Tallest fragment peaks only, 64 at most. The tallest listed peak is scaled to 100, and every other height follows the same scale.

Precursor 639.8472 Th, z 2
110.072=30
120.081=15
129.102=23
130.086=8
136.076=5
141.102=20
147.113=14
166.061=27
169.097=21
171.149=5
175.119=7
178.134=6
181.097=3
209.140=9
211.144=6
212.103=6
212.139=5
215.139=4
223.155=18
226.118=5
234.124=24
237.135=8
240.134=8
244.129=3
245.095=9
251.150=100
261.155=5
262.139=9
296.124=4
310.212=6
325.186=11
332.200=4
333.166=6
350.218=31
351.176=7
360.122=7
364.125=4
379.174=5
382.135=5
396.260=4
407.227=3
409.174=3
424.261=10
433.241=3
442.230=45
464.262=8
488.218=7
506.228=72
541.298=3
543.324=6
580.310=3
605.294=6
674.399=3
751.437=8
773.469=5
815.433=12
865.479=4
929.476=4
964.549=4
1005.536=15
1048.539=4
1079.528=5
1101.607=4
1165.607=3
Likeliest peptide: LHVNPLVPM[Oxidation]DK
Certainty: tentative, 50%
Could also be: LHVNPIVPM[Oxidation]DK (tentative, 50%)
These differ only by I and L, which have the same mass.
Neutral mass: 1277.680 Da
What each peak is for the leading candidate: 110.072 is imm(H), 129.102 is y1-H2O, 130.086 is y1-NH3, 147.113 is y1, 209.140 is internal HV-CO, 211.144 is internal PL, 212.103 is internal NP, 223.155 is a2, 237.135 is internal HV, 244.129 is y2-H2O, 245.095 is internal PM[Oxidation], 251.150 is b2, 262.139 is y2, 310.212 is internal PLV, 325.186 is internal NPL, 350.218 is b3, 351.176 is y6-NH3++, 360.122 is internal PM[Oxidation]D, 409.174 is y3, 442.230 is y4-CH4SO, 464.262 is b4, 488.218 is y4-H2O, 506.228 is y4, 541.298 is y5-CH4SO, 605.294 is y5, 674.399 is b6, 751.437 is y7-CH4SO, 773.469 is b7, 815.433 is y7, 865.479 is y8-CH4SO, 929.476 is y8, 964.549 is y9-CH4SO, 1101.607 is y10-CH4SO, 1165.607 is y10

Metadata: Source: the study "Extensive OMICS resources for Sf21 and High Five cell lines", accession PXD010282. Species listed for the study: Spodoptera frugiperda and Trichoplusia ni. Conditions of this sample: strain: Sf21; material: cells; extract: tryptic peptides, high pH reversed-phase prefractionated; method: MaxQuant Andromeda peak list, HCD FTMS. Proteolytic enzyme: trypsin. Fragments with a clear isotope pattern were recalculated as singly charged ions.